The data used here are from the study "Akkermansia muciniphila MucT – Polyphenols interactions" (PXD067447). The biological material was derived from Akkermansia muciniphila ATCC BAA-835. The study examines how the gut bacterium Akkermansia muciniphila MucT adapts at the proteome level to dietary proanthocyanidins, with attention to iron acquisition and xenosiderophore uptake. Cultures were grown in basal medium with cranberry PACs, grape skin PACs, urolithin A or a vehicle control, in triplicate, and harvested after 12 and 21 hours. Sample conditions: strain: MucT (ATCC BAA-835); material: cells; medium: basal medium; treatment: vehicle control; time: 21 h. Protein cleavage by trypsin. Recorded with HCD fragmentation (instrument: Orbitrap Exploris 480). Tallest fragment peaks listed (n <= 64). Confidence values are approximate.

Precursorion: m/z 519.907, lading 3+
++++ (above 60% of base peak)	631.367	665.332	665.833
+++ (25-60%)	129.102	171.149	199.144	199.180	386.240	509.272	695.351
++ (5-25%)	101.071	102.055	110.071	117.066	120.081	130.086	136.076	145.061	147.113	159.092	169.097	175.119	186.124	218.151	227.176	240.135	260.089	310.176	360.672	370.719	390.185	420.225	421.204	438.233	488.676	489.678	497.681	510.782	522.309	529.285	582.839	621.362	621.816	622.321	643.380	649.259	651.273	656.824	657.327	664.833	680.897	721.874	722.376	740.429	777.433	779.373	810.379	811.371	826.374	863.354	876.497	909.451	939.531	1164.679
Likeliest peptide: SGDM[Oxidation]KNVDWAQYK [firm, 99%]
PTMs: oxidation on M4
Bonds covered: 9 of 12
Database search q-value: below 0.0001
Organism: Akkermansia muciniphila
Precursor neutral mass: 1556.699 Da
Ions assigned: 147.113 [y1]; 310.176 [y2]; 438.233 [y3]; 509.272 [y4]; 695.351 [y5]; 810.379 [y6]; 909.451 [y7]; 145.061 [b2]; 260.089 [b3]; 649.259 [b6]; 863.354 [b8]; 129.102 [y1-H2O]; 130.086 [y1-NH3]; 420.225 [y3-H2O]; 421.204 [y3-NH3]; 117.066 [a2]; 101.071 [Imm-Q]; 136.076 [Imm-Y]; 159.092 [Imm-W]
Probably co-isolated: VVVPPKGAAPSAVPAAK (3+), giving 199.144 [b2]; 218.151 [y2]; 386.240 [y4]; 643.380 [y7]; 740.429 [y8]; 939.531 [y11]; 1164.679 [y13]